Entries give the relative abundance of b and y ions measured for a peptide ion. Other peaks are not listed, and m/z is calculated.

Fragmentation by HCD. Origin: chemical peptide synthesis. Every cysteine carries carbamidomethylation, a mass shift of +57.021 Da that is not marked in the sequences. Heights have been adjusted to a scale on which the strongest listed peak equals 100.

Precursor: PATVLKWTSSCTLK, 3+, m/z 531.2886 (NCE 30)
147.1128	28	y1+
169.0972	59	b2+
260.1969	11	y2+
270.1448	26	b3+
361.2445	8	y3+
369.2133	35	b4+
398.7394	13	b7++
449.2633	4	b8++
482.2973	23	b5+
491.7368	6	y8++
521.2752	9	y4+
536.2953	6	b10++
555.7842	29	y9++
608.3073	22	y5+
610.3923	11	b6+
612.3263	31	y10++
661.8605	12	y11++
695.3392	68	y6+
712.3843	76	y12++
747.9029	70	y13++
796.3869	100	y7+
982.4662	74	y8+
1110.5612	17	y9+
1223.6453	6	y10+

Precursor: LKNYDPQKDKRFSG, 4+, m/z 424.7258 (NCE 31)
242.1863	7	b2+
297.6715	9	y5++
317.6634	9	b5++
329.8468	2	b8+++
354.8612	73	y9+++
356.2292	6	b3+
419.2325	8	y7++
466.2408	4	y4+
483.2618	12	y8++
519.2925	2	b4+
528.2706	14	y13+++
531.7881	100	y9++
589.3016	8	y10++
594.3358	19	y5+
634.3195	11	b5+
670.8333	8	y11++
709.3628	13	y6+
727.8548	8	y12++
837.4577	15	y7+
965.5163	3	y8+

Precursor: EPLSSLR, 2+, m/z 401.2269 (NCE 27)
175.1190	9	y1+
288.2030	8	y2+
336.7056	9	y6++
375.2350	34	y3+
462.2671	100	y4+
575.3511	54	y5+

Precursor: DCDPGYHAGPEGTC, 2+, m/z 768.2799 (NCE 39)
179.0485	100	y1+
276.0649	25	b2+
280.0962	19	y2+
337.1176	5	y3+
391.0918	10	b3+
563.2130	9	y5+
620.2344	8	y6+
691.2715	3	y7+
708.2294	4	b6+
828.3305	6	y8+
845.2883	5	b7+
916.3254	2	b8+
973.3469	2	b9+
991.3938	1	y9+
1048.4153	2	y10+
1145.4680	8	y11+

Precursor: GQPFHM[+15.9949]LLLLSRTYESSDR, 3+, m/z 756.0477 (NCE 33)
175.1190	74	y1+
186.0873	100	b2+
283.1401	9	b3+
414.1971	2	b7++
430.2085	5	b4+
464.2100	26	y4+
507.2360	2	y8++
550.7520	9	y9++
567.2674	9	b5+
593.2526	5	y5+
607.2940	26	y10++
663.8361	28	y11++
720.3781	47	y12++
755.9136	23	b13++
776.9201	79	y13++
837.4453	12	b14++
850.4378	58	y14++
857.3635	16	y7+
901.9666	5	b15++
918.9673	51	y15++
945.4825	16	b16++
992.5015	21	y16++
1041.0278	93	y17++
1046.5121	5	b18++
1053.5551	9	b9+

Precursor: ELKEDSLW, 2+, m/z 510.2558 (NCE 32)
205.0972	100	y1+
243.1339	2	b2+
318.1812	5	y2+
371.2289	6	b3+
500.2715	3	b4+
615.2985	4	b5+
702.3304	13	b6+
777.3777	13	y6+
815.4146	11	b7+

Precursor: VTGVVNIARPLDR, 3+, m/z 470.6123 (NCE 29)
175.1190	5	y1+
201.1234	9	b2+
258.1448	2	b3+
477.7776	5	y8++
500.2827	2	y4+
527.3118	18	y9++
576.8460	6	y10++
605.3568	100	y11++
655.8806	64	y12++
656.3839	39	y5+

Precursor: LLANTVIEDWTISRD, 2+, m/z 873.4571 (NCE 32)
227.1754	60	b2+
290.1459	5	y2+
298.2125	14	b3+
377.1779	23	y3+
412.2554	6	b4+
490.2620	12	y4+
513.3031	7	b5+
591.3097	19	y5+
612.3715	6	b6+
760.3730	3	y13++
777.3890	54	y6+
892.4159	31	y7+
1021.4585	57	y8+
1134.5426	100	y9+
1233.6110	37	y10+
1334.6587	18	y11+
1448.7015	14	y12+
1519.7388	17	y13+
1632.8228	1	y14+

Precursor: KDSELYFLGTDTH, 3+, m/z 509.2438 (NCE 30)
156.0768	42	y1+
237.1032	1	y4++
244.1292	5	b2+
257.1244	27	y2+
265.6139	1	y5++
322.1559	7	y6++
368.6792	2	b6++
372.1514	11	y3+
395.6901	2	y7++
460.2038	5	b4+
473.1991	12	y4+
530.2205	100	y5+
573.2878	32	b5+
643.3046	32	y6+
736.3512	56	b6+
790.3730	9	y7+
883.4196	42	b7+

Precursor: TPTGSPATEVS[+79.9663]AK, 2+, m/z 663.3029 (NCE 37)
147.1128	45	y1+
199.1077	100	b2+
218.1499	16	y2+
300.1554	15	b3+
357.1768	18	b4+
444.2089	16	b5+
882.3969	25	y8+

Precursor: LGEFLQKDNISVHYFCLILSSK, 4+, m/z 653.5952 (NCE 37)
147.1128	59	y1+
171.1128	71	b2+
234.1448	65	y2+
300.1554	38	b3+
321.1768	100	y3+
434.2609	80	y4+
447.2238	21	b4+
547.3450	32	y5+
634.3288	43	y10++
651.3172	7	b16+++
660.4291	17	y6+
683.8630	6	y11++
727.3790	14	y12++
741.3910	9	b13++
771.4084	6	y19+++
820.4597	37	y7+
822.9227	9	b14++
833.4298	16	y21+++
840.9425	10	y14++
898.4560	19	y15++
931.4883	14	b8+
962.5035	26	y16++
967.5281	64	y8+
976.4722	16	b16++
1026.5327	8	y17++
1045.5312	12	b9+
1130.5914	47	y9+
1267.6504	27	y10+
1366.7188	7	y11+
1453.7509	11	y12+

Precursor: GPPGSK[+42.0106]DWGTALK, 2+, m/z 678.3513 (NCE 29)
147.1128	6	y1+
155.0815	41	b2+
252.1343	4	b3+
260.1969	4	y2+
309.1557	2	b4+
331.2340	3	y3+
396.1878	2	b5+
432.2816	2	y4+
489.3031	5	y5+
566.2933	3	b6+
601.3142	28	y11++
649.8406	23	y12++
675.3824	12	y6+
681.3203	2	b7+
790.4094	7	y7+
867.3995	1	b8+
924.4210	2	b9+
960.5149	6	y8+
1047.5470	7	y9+
1096.5059	2	b11+
1104.5684	19	y10+
1201.6212	100	y11+
1209.5898	1	b12+

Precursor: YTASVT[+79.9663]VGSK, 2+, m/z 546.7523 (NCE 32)
147.1128	22	y1+
234.1448	10	y2+
265.1183	69	b2+
291.1663	45	y3+
379.1782	4	y7++
390.2347	39	y4+
414.6968	3	y8++
571.2487	8	y5+
670.3171	10	y6+
757.3492	49	y7+
828.3863	100	y8+
929.4340	40	y9+